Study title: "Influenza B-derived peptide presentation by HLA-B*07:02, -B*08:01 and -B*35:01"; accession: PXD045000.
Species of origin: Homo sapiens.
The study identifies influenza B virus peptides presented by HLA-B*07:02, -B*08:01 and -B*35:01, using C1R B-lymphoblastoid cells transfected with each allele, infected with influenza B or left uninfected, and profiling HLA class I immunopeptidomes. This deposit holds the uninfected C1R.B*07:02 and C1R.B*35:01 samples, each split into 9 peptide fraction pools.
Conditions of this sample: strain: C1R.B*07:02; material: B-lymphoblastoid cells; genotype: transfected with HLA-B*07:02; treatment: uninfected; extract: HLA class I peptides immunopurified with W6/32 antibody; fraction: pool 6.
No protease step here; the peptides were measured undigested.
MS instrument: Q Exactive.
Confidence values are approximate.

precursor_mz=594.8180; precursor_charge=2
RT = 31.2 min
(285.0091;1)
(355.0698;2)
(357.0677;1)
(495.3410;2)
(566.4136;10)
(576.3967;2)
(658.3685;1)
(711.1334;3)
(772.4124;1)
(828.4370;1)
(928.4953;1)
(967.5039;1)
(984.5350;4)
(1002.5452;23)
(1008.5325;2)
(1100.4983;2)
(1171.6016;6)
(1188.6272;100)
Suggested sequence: YPRNPTVRW [0.90]
Molecular formula: C55H81N17O13; Theoretical neutral mass: 1187.6200 Da; Precursor error: +1.2 ppm; Explained intensity: 67%; Bond coverage: 4 of 8; Protein match: Sterol O-acyltransferase 1 (SOAT1, P35610); Observed mass: 1187.621 Da
Fragment ions:
- y5, 658.3685
- y6, 772.4124
- b7, 828.4370
- b8-NH3, 967.5039
- b8, 984.5350
- y8-NH3, 1008.5325
- parent, 1188.6272